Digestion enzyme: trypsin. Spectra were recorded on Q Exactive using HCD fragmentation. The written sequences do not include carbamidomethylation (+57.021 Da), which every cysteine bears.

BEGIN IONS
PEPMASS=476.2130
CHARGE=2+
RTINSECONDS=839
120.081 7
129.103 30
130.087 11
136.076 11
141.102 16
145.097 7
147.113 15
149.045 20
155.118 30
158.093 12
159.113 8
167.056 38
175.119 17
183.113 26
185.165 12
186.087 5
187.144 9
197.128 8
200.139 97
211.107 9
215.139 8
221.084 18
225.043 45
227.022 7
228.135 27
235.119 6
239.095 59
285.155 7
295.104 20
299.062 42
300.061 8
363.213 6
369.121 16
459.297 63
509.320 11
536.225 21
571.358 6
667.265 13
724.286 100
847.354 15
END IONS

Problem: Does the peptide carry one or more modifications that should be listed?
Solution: No.

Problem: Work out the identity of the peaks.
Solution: 175.119 (y1), 536.225 (y5), 667.265 (y6), 724.286 (y7), 228.135 (b2), 285.155 (b3), 158.093 (y1-NH3), 211.107 (b2-NH3), 200.139 (a2)

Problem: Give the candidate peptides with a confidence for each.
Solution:
1. NIGMGCGSR 90%

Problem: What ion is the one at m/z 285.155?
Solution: The peak at m/z 285.155 comes from b3, that is, the first 3 residues (NIG), charge 1+.

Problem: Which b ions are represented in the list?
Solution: b2 and b3.